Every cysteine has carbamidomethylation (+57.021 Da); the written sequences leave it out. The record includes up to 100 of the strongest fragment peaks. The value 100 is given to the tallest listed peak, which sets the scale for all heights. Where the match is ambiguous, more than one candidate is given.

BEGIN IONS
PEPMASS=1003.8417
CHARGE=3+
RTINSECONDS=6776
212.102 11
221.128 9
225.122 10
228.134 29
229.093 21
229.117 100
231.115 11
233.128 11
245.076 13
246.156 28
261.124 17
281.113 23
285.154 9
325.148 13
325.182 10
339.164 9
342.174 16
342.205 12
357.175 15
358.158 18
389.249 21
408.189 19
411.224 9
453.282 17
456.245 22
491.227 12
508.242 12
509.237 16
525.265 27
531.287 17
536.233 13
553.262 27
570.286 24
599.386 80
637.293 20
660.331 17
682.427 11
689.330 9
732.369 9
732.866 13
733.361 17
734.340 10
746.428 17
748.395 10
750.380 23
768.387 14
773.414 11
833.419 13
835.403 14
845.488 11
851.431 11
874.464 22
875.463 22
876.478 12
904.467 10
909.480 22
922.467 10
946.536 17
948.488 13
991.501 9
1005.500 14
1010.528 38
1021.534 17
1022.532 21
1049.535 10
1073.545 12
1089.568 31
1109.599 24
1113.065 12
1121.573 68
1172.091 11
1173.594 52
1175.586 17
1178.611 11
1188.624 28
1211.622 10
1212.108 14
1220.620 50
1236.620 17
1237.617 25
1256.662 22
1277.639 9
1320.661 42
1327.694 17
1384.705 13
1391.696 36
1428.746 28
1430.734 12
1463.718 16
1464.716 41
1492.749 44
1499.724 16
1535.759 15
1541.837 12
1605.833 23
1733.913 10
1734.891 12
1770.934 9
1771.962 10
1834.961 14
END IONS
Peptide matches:
* VELNNPTPYFTQLTAFYTYM(ox)PINKK | 0.99
Modified residues: oxidation on M20
Chemical formula: C141H209N31O40S
Calculated mass: 3008.4994 Da
Explained intensity: 64%
Bond coverage: 19 of 24
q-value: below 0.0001
Organism: Bacillus atrophaeus
Precursor neutral mass: 3008.503 Da
What each peak is:
m/z 212.102: int(NP)
m/z 228.134: int(LN)
m/z 229.093: int(NN)
m/z 229.117: b(2)
m/z 233.128: int(PY-CO)
m/z 261.124: int(PY)
m/z 339.164: int(ELN-H2O)
m/z 342.174: int(LNN)
m/z 342.205: b(3)
m/z 357.175: int(ELN)
m/z 389.249: y(3)
m/z 408.189: int(PYF)
m/z 453.282: int(PINK)
m/z 456.245: b(4)
m/z 509.237: int(TPYF)
m/z 553.262: b(5)-NH3
m/z 570.286: b(5)
m/z 599.386: y(5)
m/z 637.293: int(PYFTQ)
m/z 682.427: y(6)-CH4SO
m/z 746.428: y(6)
m/z 750.380: b(7)-H2O
m/z 768.387: b(7)
m/z 845.488: y(7)-CH4SO
m/z 909.480: y(7)
m/z 946.536: y(8)-CH4SO
m/z 991.501: y(16)^2
m/z 1010.528: y(8)
m/z 1089.568: y(18)-CH4SO^2
m/z 1109.599: y(9)-CH4SO
m/z 1113.065: y(18)-NH3^2
m/z 1121.573: y(18)^2
m/z 1172.091: y(19)^2
m/z 1173.594: y(9)
m/z 1175.586: b(10)
m/z 1188.624: y(20)-CH4SO^2
m/z 1211.622: y(20)-H2O^2
m/z 1212.108: y(20)-NH3^2
m/z 1220.620: y(20)^2
m/z 1256.662: y(10)-CH4SO
m/z 1277.639: y(21)^2
m/z 1320.661: y(10)
m/z 1327.694: y(11)-CH4SO
m/z 1391.696: y(11)
m/z 1428.746: y(12)-CH4SO
m/z 1492.749: y(12)
m/z 1499.724: b(13)-H2O
m/z 1541.837: y(13)-CH4SO
m/z 1605.833: y(13)
m/z 1733.913: y(14)
m/z 1770.934: y(15)-CH4SO
m/z 1834.961: y(15)
Probably co-isolated: FTEEDFNTFTIEGLDAR [z=2] - y(2) 246.156, y(5) 531.287, y(6) 660.331, y(7) 773.414, y(8) 874.464, y(9) 1021.534, y(11) 1236.620

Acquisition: The specimen is from Bacillus atrophaeus ATCC 9372. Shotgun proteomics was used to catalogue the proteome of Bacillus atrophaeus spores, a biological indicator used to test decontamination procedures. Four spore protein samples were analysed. Sample details: strain: ATCC 9372; material: spores; extract: SDS-PAGE single band, trypsin digest. Proteins were cut into peptides with trypsin. Which instrument? Q Exactive HF.